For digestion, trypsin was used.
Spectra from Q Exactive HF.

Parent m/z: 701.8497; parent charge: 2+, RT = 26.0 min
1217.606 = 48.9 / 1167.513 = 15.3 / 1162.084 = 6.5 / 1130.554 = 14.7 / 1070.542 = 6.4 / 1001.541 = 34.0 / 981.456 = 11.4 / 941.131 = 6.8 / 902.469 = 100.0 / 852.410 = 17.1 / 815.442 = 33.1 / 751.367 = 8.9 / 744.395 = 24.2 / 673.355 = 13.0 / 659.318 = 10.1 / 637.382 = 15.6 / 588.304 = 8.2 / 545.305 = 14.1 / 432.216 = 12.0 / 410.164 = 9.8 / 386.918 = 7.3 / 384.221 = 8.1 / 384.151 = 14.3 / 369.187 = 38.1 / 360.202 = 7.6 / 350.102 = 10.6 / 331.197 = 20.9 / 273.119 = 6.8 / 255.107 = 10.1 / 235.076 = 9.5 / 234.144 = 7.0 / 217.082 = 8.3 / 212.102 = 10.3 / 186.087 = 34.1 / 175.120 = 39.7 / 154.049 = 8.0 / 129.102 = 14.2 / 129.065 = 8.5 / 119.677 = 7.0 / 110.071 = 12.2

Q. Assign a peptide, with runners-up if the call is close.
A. GQSEVSAAQLQER
Match confidence: firm, 99%

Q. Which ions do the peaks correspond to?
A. [(902.469, "y_8"), (1217.606, "y_11"), (175.120, "y_1"), (186.087, "b_2"), (1001.541, "y_9"), (815.442, "y_7"), (744.395, "y_6"), (384.151, "b_4-H2O"), (545.305, "y_4"), (673.355, "y_5"), (432.216, "y_3"), (255.107, "b_3-H2O"), (217.082, "SE internal"), (384.221, "AAQL internal"), (273.119, "b_3")]

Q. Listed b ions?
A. b2 and b3.

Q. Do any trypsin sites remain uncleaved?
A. Missed cleavages: none.

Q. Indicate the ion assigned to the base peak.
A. m/z 902.469, ion y_8, the last 8 residues (SAAQLQER), charge 1+.